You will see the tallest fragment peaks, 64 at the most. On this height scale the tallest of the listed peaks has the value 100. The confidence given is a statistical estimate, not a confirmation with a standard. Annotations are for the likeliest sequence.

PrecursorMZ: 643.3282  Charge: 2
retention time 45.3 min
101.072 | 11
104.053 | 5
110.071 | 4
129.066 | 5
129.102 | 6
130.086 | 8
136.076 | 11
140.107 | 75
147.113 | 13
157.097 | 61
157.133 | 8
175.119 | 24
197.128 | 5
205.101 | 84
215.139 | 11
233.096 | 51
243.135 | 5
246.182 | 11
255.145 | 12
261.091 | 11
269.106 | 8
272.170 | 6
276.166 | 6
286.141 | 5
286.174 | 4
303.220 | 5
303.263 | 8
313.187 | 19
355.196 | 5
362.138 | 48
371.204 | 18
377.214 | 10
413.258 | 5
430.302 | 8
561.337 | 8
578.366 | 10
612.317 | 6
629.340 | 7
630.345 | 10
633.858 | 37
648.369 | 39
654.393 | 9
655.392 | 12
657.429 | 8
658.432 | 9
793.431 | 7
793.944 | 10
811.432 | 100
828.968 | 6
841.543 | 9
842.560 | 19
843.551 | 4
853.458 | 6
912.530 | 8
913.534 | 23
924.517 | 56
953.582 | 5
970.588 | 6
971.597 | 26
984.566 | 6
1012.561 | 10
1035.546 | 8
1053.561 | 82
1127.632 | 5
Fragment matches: {"y1 +R": 175.119, "y2 +T": 276.166, "y3 +T": 377.214, "y4 +K[Propionyl]": 561.337, "y5 +S": 648.369, "y6 +Y": 811.432, "y7 +I": 924.517, "y8 +E": 1053.561, "b2 +TM": 233.096, "b3 +E": 362.138, "y8-H2O": 1035.546, "a2": 205.101, "EI-CO internal": 215.139, "EI internal": 243.135, "ME internal": 261.091, "K[Propionyl]T internal": 286.174, "Imm-M": 104.053, "Imm-Y": 136.076}
Interpretation: TMEIYSK[Propionyl]TTR
Posterior probability: 90%
Not ruled out: none found
Modified residues: propionylation on K7
Chemical formula: C55H92N14O19S
Calculated monoisotopic mass: 1284.6384 Da
Cleavages seen: 8 of 9
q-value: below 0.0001
From protein: Replication factor C subunit 2 (RFC2, P35250)
Protein positions: 157-166
Organism: Homo sapiens
Neutral mass: 1284.642 Da

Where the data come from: Biological source: Homo sapiens. Conditions of this sample: strain: U2OS; material: cells (histone gel bands from total extract). Cleavage enzyme: trypsin. Acquired on Q Exactive HF with HCD.